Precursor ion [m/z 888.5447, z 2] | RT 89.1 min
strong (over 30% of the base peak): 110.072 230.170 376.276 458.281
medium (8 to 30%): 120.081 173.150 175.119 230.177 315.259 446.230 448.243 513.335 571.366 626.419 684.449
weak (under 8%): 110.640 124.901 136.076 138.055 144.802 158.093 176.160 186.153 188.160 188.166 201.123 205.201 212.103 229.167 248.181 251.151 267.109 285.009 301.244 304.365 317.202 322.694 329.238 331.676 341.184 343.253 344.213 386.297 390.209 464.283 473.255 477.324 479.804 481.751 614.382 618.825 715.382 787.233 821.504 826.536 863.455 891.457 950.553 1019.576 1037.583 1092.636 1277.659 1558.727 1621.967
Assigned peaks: 376.276 (y1 +K[TMT6plex]), 513.335 (y2 +H), 626.419 (y3 +L), 826.536 (y5 +SI), 1092.636 (y7 +HE), 343.253 (b1 +[TMT6plex]-L), 458.281 (b2 +D), 571.366 (b3 +L), 684.449 (b4 +I), 821.504 (b5 +H), 950.553 (b6 +E), 1037.583 (b7 +S), 1019.576 (b7-H2O), 315.259 (a1), 110.072 (imm H), 230.170 (tag ion)
Sequences that fit:
1. [TMT6plex]-LDLIHESILHK[TMT6plex] | very strong
Formula: C76[13C]8H140N18[15N]2O21; Theoretical neutral mass: 1775.0711 Da; Error: +2.1 ppm; Explained intensity: 55%; Protein match: Eukaryotic translation initiation factor 4 gamma 2 (EIF4G2, P78344); Location: 220-230; Species: Homo sapiens

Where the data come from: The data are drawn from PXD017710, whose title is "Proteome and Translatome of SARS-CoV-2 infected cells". Species sampled: Homo sapiens. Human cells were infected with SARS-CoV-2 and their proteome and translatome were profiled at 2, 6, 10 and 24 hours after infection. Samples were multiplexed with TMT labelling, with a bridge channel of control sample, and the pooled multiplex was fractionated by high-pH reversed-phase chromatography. Experimental condition: run type: fraction series; material: cells; fraction: 7. Peptides were generated by digestion with trypsin. The mass spectrometer used was Q Exactive HF, with HCD as the fragmentation method.